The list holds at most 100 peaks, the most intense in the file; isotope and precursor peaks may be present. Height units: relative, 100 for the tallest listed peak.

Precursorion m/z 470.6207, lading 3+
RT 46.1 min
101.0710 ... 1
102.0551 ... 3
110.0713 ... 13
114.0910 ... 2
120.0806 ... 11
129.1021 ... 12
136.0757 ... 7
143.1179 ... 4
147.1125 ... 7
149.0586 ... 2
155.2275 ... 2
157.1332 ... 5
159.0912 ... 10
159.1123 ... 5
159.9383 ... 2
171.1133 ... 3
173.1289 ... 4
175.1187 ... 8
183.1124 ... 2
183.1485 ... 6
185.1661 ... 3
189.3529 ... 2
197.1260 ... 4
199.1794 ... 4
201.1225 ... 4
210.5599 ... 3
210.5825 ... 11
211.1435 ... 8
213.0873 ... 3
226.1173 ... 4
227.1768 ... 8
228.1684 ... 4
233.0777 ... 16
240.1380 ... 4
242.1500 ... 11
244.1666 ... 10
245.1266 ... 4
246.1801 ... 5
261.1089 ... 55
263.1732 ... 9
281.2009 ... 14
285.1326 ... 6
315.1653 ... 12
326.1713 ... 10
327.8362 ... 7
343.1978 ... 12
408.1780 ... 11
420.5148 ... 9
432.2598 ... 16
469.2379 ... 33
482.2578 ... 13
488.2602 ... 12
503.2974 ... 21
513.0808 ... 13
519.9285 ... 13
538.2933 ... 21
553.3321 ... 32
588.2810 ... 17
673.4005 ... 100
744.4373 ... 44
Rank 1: VKDPLLAGLAWVK, 0.99
Modified residues: none | Chemical formula: C68H112N16O16 | Precursor mass error: -2.8 ppm | Bond coverage: 9 of 12 | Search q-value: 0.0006
Explained peaks:
- 147.11: y1
- 246.18: y2
- 432.26: y3
- 503.30: y4
- 673.40: y6
- 744.44: y7
- 228.17: b2
- 343.20: b3
- 553.33: b5
- 129.10: y1-H2O
- 211.14: b2-NH3
- 326.17: b3-NH3
- 143.12: GL-CO internal
- 171.11: GL internal
- 199.18: LL-CO internal
- 213.09: DP internal
- 227.18: LL internal
- 242.15: LAG internal
- 159.09: W immonium

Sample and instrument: Sample: Polytomella sp. SAG 198.80. Conditions of this sample: strain: SAG 198.80; material: cells; medium: HBP medium with butyrate (1 gC/L); time: exponential growth phase. Digest: trypsin. Acquired on Q Exactive HF.